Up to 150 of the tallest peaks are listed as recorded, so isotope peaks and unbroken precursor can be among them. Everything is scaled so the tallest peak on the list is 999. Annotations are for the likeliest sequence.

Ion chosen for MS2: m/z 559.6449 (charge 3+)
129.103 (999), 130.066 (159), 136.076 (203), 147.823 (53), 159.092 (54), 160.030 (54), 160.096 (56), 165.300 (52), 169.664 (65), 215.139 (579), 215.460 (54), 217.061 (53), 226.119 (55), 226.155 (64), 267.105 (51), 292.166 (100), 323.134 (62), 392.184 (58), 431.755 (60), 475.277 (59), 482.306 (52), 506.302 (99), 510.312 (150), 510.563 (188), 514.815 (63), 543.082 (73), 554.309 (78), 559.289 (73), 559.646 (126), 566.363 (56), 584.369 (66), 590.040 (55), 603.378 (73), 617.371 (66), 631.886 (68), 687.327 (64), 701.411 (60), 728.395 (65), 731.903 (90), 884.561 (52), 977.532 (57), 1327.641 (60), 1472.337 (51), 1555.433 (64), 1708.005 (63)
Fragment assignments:
y2	215.14
immonium Y	136.08
precursor+++	559.65
y4	506.30
b12++	731.90
b6	728.40
y7++	431.76
y8++	475.28
internal-LDY	392.18
Match: DNKKLESKLDYKPV
How sure: good, 90%
Chemical formula: C75H125N19O24; Calculated mass: 1675.9145 Da; Share of listed intensity explained: 28%; Cleavages seen: 4 of 13; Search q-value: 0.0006; Source protein: 26S proteasome regulatory subunit 10B (LOC113494826, A0A7E5VLC9); Protein positions: 383-396; Measured neutral mass: 1675.913 Da; Order not shown by the fragments: D1-E6, K8-D10, Y11-K12, P13-V14

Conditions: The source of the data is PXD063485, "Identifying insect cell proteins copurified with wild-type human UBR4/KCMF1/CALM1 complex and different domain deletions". The sample was sourced from Trichoplusia ni. The peptides come from proteins digested with Asp-N. Acquisition details: instrument Orbitrap Exploris 480, fragmentation HCD.